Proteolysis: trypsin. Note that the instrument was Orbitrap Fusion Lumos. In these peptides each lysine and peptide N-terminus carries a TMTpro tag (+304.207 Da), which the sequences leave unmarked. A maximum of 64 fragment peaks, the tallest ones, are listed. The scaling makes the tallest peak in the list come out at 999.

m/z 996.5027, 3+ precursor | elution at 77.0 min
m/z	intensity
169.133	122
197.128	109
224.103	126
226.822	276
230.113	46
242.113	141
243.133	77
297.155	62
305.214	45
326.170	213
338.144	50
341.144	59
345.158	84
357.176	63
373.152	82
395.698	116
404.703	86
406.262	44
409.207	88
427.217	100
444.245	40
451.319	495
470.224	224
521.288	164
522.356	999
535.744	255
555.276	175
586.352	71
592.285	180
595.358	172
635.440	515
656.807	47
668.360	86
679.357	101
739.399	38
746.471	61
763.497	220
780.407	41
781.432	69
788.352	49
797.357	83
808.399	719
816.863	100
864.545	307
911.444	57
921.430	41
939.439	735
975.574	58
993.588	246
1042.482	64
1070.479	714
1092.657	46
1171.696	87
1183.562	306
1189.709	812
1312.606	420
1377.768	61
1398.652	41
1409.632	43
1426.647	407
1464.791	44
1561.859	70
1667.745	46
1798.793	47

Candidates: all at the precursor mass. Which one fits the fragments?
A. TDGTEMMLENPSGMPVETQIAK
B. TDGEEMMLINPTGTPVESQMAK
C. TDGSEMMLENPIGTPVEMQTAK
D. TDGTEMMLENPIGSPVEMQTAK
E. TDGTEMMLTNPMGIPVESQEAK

(A)

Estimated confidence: 99%
Annotation: 169.133: internal PV-CO, 197.128: internal PV, 224.103: internal PSG-H2O, 230.113: internal TQ, 242.113: internal PSG, 243.133: internal LE, 305.214: whole tag, 326.170: internal PVE, 341.144: internal ENP, 357.176: internal LEN, 373.152: internal PSGM, 406.262: b1, 427.217: internal PVET, 451.319: y1, 521.288: b2, 522.356: y2, 555.276: internal PVETQ, 586.352: y8-H2O++, 595.358: y8++, 635.440: y3, 668.360: internal PVETQI, 679.357: b4, 746.471: y4-NH3, 763.497: y4, 780.407: a5, 781.432: y12++, 808.399: b5, 864.545: y5, 911.444: a6, 921.430: b6-H2O, 939.439: b6, 975.574: y6-H2O, 993.588: y6, 1042.482: a7, 1070.479: b7, 1092.657: y7, 1171.696: y8-H2O, 1183.562: b8, 1189.709: y8, 1312.606: b9, 1377.768: y10, 1398.652: a10, 1409.632: b10-NH3, 1426.647: b10, 1464.791: y11, 1561.859: y12, 1667.745: b13, 1798.793: b14